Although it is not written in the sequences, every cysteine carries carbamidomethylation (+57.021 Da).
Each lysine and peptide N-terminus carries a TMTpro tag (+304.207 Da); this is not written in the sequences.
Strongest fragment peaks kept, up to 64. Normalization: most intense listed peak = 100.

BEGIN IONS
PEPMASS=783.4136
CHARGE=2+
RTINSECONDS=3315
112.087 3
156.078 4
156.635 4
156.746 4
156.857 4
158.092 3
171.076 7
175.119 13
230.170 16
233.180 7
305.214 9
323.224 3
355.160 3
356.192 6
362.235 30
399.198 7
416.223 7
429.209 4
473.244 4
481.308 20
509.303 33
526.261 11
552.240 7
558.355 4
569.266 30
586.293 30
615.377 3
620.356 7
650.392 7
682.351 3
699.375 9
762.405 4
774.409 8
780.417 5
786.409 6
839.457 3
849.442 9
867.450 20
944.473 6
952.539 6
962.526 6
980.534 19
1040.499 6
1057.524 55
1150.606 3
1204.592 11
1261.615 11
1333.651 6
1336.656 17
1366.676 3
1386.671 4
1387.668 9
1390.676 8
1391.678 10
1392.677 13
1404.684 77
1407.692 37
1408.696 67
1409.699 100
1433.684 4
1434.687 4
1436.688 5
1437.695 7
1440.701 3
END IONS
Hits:
#1 GFP(+15.99)GTSLP(+15.99)GPSGR 0.90
Mods: oxidation on P3 and oxidation on P8; Formula: C62[13C]7H109N17[15N]2O22; Theoretical neutral mass: 1564.8170 Da; Cleavages seen: 9 of 12; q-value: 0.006; Precursor neutral mass: 1564.813 Da
Fragment assignments: 112.09 is imm R-17; 158.09 is y1-17; 171.08 is P(+15.99)G internal; 175.12 is y1; 305.21 is tag ion; 355.16 is P(+15.99)GPS internal; 362.24 is b1; 399.20 is y4-17; 416.22 is y4; 473.24 is y5; 481.31 is a2; 509.30 is b2; 569.27 is y6-17; 586.29 is y6; 682.35 is y7-17; 699.38 is y7; 762.41 is b5-18; 774.41 is precursor-18^2; 780.42 is b5; 786.41 is y8; 839.46 is a6; 849.44 is b6-18; 867.45 is b6; 944.47 is y10; 952.54 is a7; 962.53 is b7-18; 980.53 is b7; 1040.50 is y11-17; 1057.52 is y11; 1150.61 is b9; 1204.59 is y12

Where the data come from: Species sampled: Homo sapiens. Digest: trypsin. MS2 spectra: HCD, acquired on Orbitrap Exploris 480.